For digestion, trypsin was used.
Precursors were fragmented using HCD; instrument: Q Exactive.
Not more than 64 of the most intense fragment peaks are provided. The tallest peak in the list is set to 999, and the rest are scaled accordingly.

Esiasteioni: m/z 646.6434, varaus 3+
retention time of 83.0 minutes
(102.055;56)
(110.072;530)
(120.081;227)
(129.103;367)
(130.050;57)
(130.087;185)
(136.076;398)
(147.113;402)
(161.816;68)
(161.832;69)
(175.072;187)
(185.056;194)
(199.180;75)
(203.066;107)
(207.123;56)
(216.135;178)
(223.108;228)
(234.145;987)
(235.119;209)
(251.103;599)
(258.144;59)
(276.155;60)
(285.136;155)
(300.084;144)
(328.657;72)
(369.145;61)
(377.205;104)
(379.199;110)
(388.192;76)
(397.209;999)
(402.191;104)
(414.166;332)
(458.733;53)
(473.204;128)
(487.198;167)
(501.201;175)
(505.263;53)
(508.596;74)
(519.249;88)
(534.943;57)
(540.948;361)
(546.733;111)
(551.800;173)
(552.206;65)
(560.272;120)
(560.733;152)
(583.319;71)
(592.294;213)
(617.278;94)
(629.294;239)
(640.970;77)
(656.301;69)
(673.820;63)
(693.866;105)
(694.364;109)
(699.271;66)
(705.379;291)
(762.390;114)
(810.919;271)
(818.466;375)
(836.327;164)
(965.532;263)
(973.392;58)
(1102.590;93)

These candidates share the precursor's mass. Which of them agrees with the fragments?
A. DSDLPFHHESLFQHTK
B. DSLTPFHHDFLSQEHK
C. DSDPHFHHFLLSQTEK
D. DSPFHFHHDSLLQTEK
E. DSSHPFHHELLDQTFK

(C)

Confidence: almost certain, 99%
Peak assignments: 147.11 y(1) +K; 276.16 y(2) +E; 377.21 y(3) +T; 505.26 y(4) +Q; 592.29 y(5) +S; 705.38 y(6) +L; 818.47 y(7) +L; 965.53 y(8) +F; 1102.59 y(9) +H; 551.80 y(9)(2+); 693.87 y(11)(2+) +FH; 762.39 y(12)(2+) +H; 810.92 y(13)(2+) +P; 540.95 y(13)(3+); 203.07 b(2) +DS; 552.21 b(5) +DPH; 699.27 b(6) +F; 836.33 b(7) +H; 973.39 b(8) +H; 487.20 b(8)(2+); 560.73 b(9)(2+) +F; 617.28 b(10)(2+) +L; 673.82 b(11)(2+) +L; 129.10 y(1)-H2O; 130.09 y(1)-NH3; 258.14 y(2)-H2O; 185.06 b(2)-H2O; 300.08 b(3)-H2O; 175.07 a(2); 640.97 precursor-NH3(3+); 207.12 int(PH-CO); 235.12 int(PH); 285.14 int(HF); 519.25 int(PHFH); 102.06 imm(E); 110.07 imm(H); 120.08 imm(F); 694.36 y(11)(2+) iso1